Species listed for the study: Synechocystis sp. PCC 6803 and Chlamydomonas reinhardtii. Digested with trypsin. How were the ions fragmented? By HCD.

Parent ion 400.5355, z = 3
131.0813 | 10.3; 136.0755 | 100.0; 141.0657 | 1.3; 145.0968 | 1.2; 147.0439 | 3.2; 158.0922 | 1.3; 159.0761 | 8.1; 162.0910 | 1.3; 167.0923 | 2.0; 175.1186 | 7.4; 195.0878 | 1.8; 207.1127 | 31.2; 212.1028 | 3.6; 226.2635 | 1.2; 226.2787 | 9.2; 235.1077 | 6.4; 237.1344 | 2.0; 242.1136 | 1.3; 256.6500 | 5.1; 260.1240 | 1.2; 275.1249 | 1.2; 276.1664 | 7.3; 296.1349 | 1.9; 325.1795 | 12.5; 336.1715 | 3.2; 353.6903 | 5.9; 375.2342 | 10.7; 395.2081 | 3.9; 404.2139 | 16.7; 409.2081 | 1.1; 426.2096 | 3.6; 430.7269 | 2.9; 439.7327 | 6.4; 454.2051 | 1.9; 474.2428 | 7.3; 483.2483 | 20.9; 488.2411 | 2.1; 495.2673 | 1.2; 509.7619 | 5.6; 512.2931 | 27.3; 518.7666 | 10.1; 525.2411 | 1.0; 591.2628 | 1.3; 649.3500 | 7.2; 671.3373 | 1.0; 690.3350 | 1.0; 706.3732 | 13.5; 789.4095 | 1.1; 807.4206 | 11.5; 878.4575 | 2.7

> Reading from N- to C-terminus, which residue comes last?
Arginine, i.e. R.

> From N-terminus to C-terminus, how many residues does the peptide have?
11 amino acid residues.

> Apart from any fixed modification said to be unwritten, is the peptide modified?
None.

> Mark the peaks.
131.0813 int(AS-CO)
136.0755 immonium Y
141.0657 int(AS-H2O)
158.0922 y1-NH3
159.0761 int(AS)
167.0923 int(GH-CO)
175.1186 y1
195.0878 int(GH)
207.1127 a2
235.1077 b2
237.1344 int(HV)
242.1136 int(SAT-H2O)
256.6500 y4++
260.1240 int(SAT)
275.1249 int(HH)
276.1664 y2
296.1349 int(TGH)
325.1795 y5++
353.6903 y6++
375.2342 y3
395.2081 y7-H2O++
404.2139 y7++
430.7269 y8-H2O++
439.7327 y8++
474.2428 y9-H2O++
483.2483 y9++
495.2673 y4-NH3
509.7619 y10-H2O++
512.2931 y4
518.7666 y10++
649.3500 y5
706.3732 y6
789.4095 y7-H2O
807.4206 y7
878.4575 y8

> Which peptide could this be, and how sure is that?
YASATGHHVTR
P(correct): 99%

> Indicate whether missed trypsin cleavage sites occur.
The peptide contains none.

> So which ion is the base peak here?
That's immonium Y at m/z 136.0755, in other words the immonium ion of tyrosine.